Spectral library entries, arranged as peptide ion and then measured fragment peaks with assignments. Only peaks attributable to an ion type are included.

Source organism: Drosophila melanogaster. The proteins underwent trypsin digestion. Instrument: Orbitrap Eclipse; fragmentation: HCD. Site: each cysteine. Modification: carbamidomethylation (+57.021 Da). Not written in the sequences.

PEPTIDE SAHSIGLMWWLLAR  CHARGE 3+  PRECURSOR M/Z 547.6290
(159.0915,100.0) (immonium W)
(175.1188,17.4) (y1)
(229.1287,8.2) (y2-NH3)
(246.1559,10.0) (y2)
(258.1454,7.7) (int SIG)
(277.1414,68.7) (b6++)
(321.1920,9.3) (y5-NH3++)
(359.2409,32.4) (y3)
(383.1654,7.3) (b4)
(472.3241,57.6) (y4)
(478.2384,8.9) (b5-H2O)
(535.2626,10.2) (b6-H2O)
(553.2734,19.9) (b6)
(658.4034,75.4) (y5)
(666.3575,38.0) (b7)
(797.3965,25.8) (b8)
(844.4796,25.3) (y6)
(983.4739,10.0) (b9)
(984.4777,10.3) (b9 iso1)
Chance of being right: 99%

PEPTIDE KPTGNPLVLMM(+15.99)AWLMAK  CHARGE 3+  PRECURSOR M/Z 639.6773
(159.0916,15.9) (immonium W)
(200.1388,17.4) (y2-H2O)
(201.1233,24.4) (y2-NH3)
(218.1499,21.6) (y2)
(325.1868,21.0) (int NPL)
(349.1887,32.9) (y3)
(354.7043,19.1) (b7++)
(445.2433,46.4) (y4-NH3)
(462.2730,27.3) (y4)
(498.2667,100.0) (b5)
(648.3528,19.2) (y5)
(708.4021,51.8) (b7)
(719.3889,33.2) (y6)
(802.4241,21.9) (y7-CH4SO)
(807.4708,71.1) (b8)
(866.4238,34.2) (y7)
(920.5515,19.8) (b9)
(933.4643,24.4) (y8-CH4SO)
(997.4639,36.9) (y8)
(1046.5562,26.5) (y9-CH4SO)
(1110.5448,24.9) (y9)
(1209.6256,14.8) (y10)
Chance of being right: 98%

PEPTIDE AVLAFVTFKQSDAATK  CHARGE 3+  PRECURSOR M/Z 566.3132
(143.1179,100.0) (a2)
(147.1128,19.8) (y1)
(151.0965,13.1) (y3-H2O++)
(157.1336,14.0) (int LA-CO)
(171.1129,49.9) (b2)
(185.1285,19.9) (int LA)
(191.1179,10.5) (int AF-CO)
(201.1237,8.0) (int VT)
(219.1128,14.6) (int AF)
(219.1494,14.8) (int FV-CO)
(247.1442,9.3) (int FV)
(248.1606,17.4) (y2)
(284.1975,11.5) (b3)
(318.1817,6.5) (int AFV)
(319.1982,8.6) (y3)
(332.1973,21.2) (int LAF)
(390.2357,17.1) (y4)
(419.2286,16.2) (int AFVT)
(424.7278,6.8) (y8++)
(548.7861,22.3) (y10++)
(592.2944,15.0) (y6)
(598.3203,20.0) (y11++)
(671.8542,34.6) (y12++)
(702.3417,7.5) (y7-H2O)
(703.3306,7.6) (y7-NH3)
(707.3726,44.0) (y13++)
(720.3527,26.5) (y7)
(763.9142,48.7) (y14++)
(764.4156,53.7) (y14++ iso1)
(848.4473,26.7) (y8)
(995.5152,26.0) (y9)
(1096.5619,52.2) (y10)
(1195.6318,13.6) (y11)
Chance of being right: 99%

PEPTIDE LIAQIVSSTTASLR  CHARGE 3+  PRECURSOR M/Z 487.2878
(175.1191,35.7) (y1)
(199.1807,100.0) (a2)
(227.1757,47.7) (b2)
(288.2039,10.4) (y2)
(298.2134,9.0) (b3)
(313.1877,51.3) (int IAQ)
(375.2359,35.1) (y3)
(398.2775,7.2) (a4)
(412.2563,9.9) (int AQIV)
(426.2716,45.8) (b4)
(446.2728,65.9) (y4)
(511.3613,7.9) (a5)
(539.3562,29.0) (b5)
(547.3209,81.3) (y5)
(648.3682,32.3) (y6)
(735.3996,29.7) (y7)
(804.4215,11.1) (y8-H2O)
(822.4316,85.3) (y8)
(921.4999,15.3) (y9)
(1034.5852,7.9) (y10)
Chance of being right: 99%